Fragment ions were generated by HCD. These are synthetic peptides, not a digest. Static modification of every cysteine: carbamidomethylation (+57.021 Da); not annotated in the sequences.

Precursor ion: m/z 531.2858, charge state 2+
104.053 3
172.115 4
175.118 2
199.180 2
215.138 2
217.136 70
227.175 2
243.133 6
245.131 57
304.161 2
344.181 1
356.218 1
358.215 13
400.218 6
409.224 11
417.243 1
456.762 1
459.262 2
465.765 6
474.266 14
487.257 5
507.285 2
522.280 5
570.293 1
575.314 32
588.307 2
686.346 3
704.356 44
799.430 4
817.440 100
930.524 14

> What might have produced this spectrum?
1. MLLETGLER | very high

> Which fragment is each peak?
817.440 y7
217.136 a2
245.131 b2
704.356 y6
575.314 y5
930.524 y8
474.266 y4
358.215 b3
409.224 y7++
243.133 int. LE
400.218 y3-NH3
465.765 y8++
522.280 prec-H2O++
487.257 b4
799.430 y7-H2O
686.346 y6-H2O
104.053 imm M
459.262 a4
175.118 y1
304.161 y2
227.175 int. LL
199.180 int. LL-CO
588.307 b5
215.138 int. LE-CO
417.243 y3
456.762 y8-H2O++
344.181 int. LET
356.218 int. LLE
570.293 b5-H2O

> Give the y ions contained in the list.
y1, y2, y3, y4, y5, y6, y7 and y8.

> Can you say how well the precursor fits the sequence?
A theoretical m/z of 531.2866 puts the error at -1.5 ppm.

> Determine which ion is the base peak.
The signal at m/z 817.440 corresponds to y7, namely the last 7 residues (LETGLER), charge 1+.

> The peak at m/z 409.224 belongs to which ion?
The identity of the m/z 409.224 peak is y7++: the last 7 residues (LETGLER), charge 2+.